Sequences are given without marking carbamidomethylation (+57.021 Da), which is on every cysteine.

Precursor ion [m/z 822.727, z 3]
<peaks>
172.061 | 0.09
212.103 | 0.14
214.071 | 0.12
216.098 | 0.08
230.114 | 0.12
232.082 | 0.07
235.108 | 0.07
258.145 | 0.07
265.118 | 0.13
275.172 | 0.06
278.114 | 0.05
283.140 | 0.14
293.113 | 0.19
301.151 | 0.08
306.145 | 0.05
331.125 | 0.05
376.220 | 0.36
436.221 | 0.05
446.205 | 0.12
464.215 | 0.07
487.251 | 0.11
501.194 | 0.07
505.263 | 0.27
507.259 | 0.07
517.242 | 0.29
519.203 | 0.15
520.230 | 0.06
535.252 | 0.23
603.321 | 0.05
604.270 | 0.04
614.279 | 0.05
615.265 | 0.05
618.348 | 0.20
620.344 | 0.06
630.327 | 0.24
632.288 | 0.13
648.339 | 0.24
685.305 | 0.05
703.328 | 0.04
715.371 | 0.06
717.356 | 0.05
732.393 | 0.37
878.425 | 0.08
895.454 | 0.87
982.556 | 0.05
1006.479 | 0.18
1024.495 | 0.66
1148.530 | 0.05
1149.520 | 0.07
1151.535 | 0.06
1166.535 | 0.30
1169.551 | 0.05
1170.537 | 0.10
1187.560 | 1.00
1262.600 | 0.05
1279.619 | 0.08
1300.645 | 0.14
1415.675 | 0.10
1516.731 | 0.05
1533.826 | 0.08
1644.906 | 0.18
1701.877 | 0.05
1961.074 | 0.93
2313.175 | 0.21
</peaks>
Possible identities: {"AGTAYAISTNTDIYEYNLETQK": "secure, 99%"}
Monoisotopic mass: 2465.1598 Da
Explained intensity: 74%
Cleavages seen: 17 of 21
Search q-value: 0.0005
Neutral mass: 2465.159 Da
Order taken from the database: A1-G2, S8-N10, Q21-K22
Peaks accounted for: b_3-H2O = 212.103, internal-TN = 216.098, b_3 = 230.114, internal-AY = 235.108, y_2-NH3 = 258.145, internal-YE-CO = 265.118, y_2 = 275.172, internal-YN = 278.114, b_4-H2O = 283.140, internal-YE = 293.113, b_4 = 301.151, internal-AYA = 306.145, internal-NTD = 331.125, y_3 = 376.220, a_5 = 436.221, b_5-H2O = 446.205, b_5 = 464.215, y_4-H2O = 487.251, y_4 = 505.263, a_6 = 507.259, b_6-H2O = 517.242, b_6 = 535.252, y_5 = 618.348, a_7 = 620.344, b_7-H2O = 630.327, b_7 = 648.339, b_8-H2O = 717.356, y_6 = 732.393, y_7-NH3 = 878.425, y_7 = 895.454, y_8-H2O = 1006.479, y_8 = 1024.495, b_12-H2O = 1148.530, b_12 = 1166.535, y_20++ = 1169.551, y_9-NH3 = 1170.537, y_9 = 1187.560, b_13-NH3 = 1262.600, b_13 = 1279.619, y_10 = 1300.645, y_11 = 1415.675, y_12 = 1516.731

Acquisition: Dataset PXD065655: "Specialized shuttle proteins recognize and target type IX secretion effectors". Organism(s): Flavobacterium johnsoniae. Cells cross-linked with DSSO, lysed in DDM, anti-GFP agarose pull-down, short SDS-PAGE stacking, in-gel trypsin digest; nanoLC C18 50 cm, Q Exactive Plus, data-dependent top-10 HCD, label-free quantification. Sample details: strain: CJ1827 (streptomycin-resistant derivative of ATCC 17061); material: cell lysate; medium: Casitone Yeast Extract (CYE); extract: anti-GFP co-immunoprecipitation after DSSO cross-linking. Protease used: trypsin. Acquisition instrument: Q Exactive Plus. The peak lists were processed by MaxQuant, which moves fragments of known charge to their 1+ m/z.